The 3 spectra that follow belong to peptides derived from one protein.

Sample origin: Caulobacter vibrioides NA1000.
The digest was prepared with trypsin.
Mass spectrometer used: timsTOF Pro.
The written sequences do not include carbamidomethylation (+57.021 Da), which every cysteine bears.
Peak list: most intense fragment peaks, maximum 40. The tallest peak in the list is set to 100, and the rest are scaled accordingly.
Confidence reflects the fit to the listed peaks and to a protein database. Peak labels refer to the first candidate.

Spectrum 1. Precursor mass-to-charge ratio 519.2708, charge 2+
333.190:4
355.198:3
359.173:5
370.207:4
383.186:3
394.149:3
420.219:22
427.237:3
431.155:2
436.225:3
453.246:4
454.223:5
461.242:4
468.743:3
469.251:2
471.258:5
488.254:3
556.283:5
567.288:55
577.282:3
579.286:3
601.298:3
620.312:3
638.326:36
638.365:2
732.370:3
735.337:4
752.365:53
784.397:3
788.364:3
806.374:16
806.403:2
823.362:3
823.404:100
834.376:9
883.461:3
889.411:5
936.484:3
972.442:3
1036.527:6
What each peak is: 333.190 y3 +TGR | 420.219 y4 +S | 567.288 y5 +F | 638.326 y6 +A | 752.365 y7 +N | 823.404 y8 +A | 936.484 y9 +L | 468.743 y9++ | 471.258 b5 | 806.403 b8 +FST | 620.312 y6-H2O | 735.337 y7-NH3 | 806.374 y8-NH3 | 383.186 b4-NH3 | 453.246 b5-H2O | 454.223 b5-NH3 | 601.298 b6-NH3 | 370.207 internal LANA
Possible sequences:
1) TLANAFSTGR (confidence 99%)

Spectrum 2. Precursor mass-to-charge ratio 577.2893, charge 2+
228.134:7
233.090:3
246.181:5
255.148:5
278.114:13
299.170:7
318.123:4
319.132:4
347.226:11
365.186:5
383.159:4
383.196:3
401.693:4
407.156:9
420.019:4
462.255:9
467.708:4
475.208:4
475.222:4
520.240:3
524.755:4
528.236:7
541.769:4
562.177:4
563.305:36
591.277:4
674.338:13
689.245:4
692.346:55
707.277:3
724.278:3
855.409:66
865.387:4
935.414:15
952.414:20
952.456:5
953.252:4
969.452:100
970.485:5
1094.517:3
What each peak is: 246.181 y2 +VK | 347.226 y3 +T | 462.255 y4 +D | 563.305 y5 +T | 692.346 y6 +E | 855.409 y7 +Y | 969.452 y8 +N | 541.769 y9++ +L | 299.170 b3 +ALN | 591.277 b5 +YE | 674.338 y6-H2O | 952.414 y8-NH3 | 228.134 internal LN | 278.114 internal NY | 407.156 internal NYE | 520.240 internal LNYE
Possible sequences:
1) ALNYETDTVK (confidence 99%)

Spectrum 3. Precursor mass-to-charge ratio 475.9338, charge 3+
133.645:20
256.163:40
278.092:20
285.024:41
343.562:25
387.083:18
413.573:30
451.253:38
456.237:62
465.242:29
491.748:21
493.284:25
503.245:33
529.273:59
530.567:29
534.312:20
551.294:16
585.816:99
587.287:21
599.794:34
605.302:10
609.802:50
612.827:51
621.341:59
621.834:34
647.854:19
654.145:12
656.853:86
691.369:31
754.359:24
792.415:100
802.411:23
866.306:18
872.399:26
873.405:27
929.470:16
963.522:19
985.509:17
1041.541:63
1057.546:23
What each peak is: 691.369 y7 | 792.415 y8 +T | 929.470 y9 +H | 465.242 y9++ | 1057.546 y11 +GA | 529.273 y11++ | 585.816 y12++ +I | 621.341 y13++ +A | 656.853 y14++ +A | 256.163 b3 +LAA | 456.237 y9-H2O++ | 491.748 y10-H2O++ | 612.827 y13-NH3++ | 647.854 y14-H2O++
Possible sequences:
1) LAAIGAHTSAGTLSR (confidence 99%)

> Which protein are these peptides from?
DNA polymerase III subunit gamma/tau (dnaX, A0A0H3C6E2).

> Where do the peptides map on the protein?
TLANAFSTGR (80-89), ALNYETDTVK (114-123), LAAIGAHTSAGTLSR (372-386).

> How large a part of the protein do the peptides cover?
Together they cover 35 out of 608 residues (6%).